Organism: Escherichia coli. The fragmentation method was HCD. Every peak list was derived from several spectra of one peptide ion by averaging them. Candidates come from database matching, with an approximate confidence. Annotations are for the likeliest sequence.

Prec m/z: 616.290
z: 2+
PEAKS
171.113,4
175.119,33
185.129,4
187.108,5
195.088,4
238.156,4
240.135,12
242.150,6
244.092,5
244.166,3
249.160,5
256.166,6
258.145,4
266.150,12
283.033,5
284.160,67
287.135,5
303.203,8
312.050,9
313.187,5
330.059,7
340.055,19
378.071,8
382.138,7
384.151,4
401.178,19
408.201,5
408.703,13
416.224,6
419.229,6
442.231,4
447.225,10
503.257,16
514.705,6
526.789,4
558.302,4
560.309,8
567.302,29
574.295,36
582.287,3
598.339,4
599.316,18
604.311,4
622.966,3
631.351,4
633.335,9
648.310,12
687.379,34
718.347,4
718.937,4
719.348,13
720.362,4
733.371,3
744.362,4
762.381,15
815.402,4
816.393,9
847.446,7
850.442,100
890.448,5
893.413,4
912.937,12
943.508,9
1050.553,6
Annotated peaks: y1+ (175.119), y4+ (416.224), y5+ (503.257), y6+ (574.295), y7+ (687.379), y8+ (850.442), y10+ (1050.553), b3+ (382.138), b3-H3PO4+ (284.160), b4-H3PO4+ (447.225), b5-H3PO4+ (560.309), b6-H3PO4+ (631.351), parent-H3PO4++ (567.302), internal-LA (185.129)
Candidate: T(ph)SLYLASGSPR
Assignment confidence: likely
Other possibilities: TS(ph)LYLASGSPR (long shot)
The peaks do not settle the modification site.
Organism: Escherichia coli